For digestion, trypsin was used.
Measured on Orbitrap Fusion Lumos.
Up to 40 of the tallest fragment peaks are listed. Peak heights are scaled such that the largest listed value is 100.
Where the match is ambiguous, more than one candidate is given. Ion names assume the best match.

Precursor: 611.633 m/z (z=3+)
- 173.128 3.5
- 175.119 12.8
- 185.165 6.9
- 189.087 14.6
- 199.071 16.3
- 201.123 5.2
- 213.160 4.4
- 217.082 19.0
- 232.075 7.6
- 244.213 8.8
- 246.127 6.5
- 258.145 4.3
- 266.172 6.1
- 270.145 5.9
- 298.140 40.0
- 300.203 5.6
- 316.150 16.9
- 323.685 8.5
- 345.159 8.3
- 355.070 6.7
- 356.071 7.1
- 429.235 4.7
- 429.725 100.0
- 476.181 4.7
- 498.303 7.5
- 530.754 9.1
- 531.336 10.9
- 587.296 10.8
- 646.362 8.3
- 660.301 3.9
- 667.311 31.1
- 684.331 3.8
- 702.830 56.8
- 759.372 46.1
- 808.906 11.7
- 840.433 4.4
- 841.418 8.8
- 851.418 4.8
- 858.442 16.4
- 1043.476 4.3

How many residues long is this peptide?
The peptide has 16 residues.

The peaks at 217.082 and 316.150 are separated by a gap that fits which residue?
Peak-to-peak difference 99.068; matches valine (V), residue mass 99.068.

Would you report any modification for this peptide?
Yes, this peptide has carbamidomethylation on C6.

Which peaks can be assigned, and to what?
int(TV-CO) (173.128); y(1) (175.119); int(VL-CO) (185.165); a(2) (189.087); b(2)-H2O (199.071); int(TV) (201.123); int(VL) (213.160); b(2) (217.082); int(AC[Carbamidomethyl]) (232.075); y(4)(2+) (266.172); b(3)-H2O (298.140); b(3) (316.150); y(5)(2+) (323.685); int(LAC[Carbamidomethyl]) (345.159); b(4) (429.235); y(7)(2+) (429.725); int(C[Carbamidomethyl]LSD) (476.181); y(9)(2+) (530.754); y(4) (531.336); y(10)(2+) (587.296); y(5) (646.362); b(6) (660.301); y(11)(2+) (667.311); int(PDDSLR) (684.331); y(12)(2+) (702.830); y(13)(2+) (759.372); y(14)(2+) (808.906); y(7)-H2O (840.433); y(7)-NH3 (841.418); y(7) (858.442); y(9)-NH3 (1043.476)

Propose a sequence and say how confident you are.
DTVLAC[Carbamidomethyl]LSDPDDSLRR
ID confidence: near certain

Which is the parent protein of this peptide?
AP-3 complex subunit delta (EHI_164810, C4M1X4), residues 341 to 356.

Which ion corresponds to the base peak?
m/z 429.725 is y(7)(2+): the last 7 residues (PDDSLRR), charge 2+.

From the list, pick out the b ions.
b2, b3, b4 and b6.